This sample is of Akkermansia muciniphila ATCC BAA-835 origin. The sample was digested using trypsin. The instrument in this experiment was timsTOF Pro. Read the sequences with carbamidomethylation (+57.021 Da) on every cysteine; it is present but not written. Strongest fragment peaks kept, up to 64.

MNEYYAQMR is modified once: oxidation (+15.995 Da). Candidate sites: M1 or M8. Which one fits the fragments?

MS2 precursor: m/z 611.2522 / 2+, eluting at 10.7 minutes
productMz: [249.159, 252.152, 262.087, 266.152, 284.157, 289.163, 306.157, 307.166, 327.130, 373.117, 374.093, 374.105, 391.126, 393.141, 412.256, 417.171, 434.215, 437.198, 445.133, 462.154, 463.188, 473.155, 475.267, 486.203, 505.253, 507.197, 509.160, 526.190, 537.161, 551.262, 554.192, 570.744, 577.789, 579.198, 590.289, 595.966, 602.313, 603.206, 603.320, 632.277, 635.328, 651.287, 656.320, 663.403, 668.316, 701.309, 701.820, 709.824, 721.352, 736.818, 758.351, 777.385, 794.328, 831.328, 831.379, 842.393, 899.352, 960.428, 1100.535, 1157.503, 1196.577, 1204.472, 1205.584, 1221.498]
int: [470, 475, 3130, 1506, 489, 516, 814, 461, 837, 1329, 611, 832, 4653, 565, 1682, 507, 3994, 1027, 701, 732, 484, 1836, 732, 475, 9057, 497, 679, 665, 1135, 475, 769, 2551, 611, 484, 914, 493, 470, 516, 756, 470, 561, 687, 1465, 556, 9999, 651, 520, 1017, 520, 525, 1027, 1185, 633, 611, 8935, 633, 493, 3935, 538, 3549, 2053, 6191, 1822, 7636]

The site turns out to be M1: M(+15.99)NEYYAQMR. Compatible with y_4 at 505.253, y_5 at 668.316 and y_6 at 831.379: M1. Not compatible: M8.

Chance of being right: 99%
Peak labels:
- b_2, 262.087
- y_2, 306.157
- b_3-CH4SO, 327.130
- b_3-H2O, 373.117
- b_3-NH3, 374.105
- b_3, 391.126
- y_3, 434.215
- y_4, 505.253
- b_4-NH3, 537.161
- b_4, 554.192
- y_5-NH3, 651.287
- y_5, 668.316
- y_6, 831.379
- y_7, 960.428
- p, 1221.498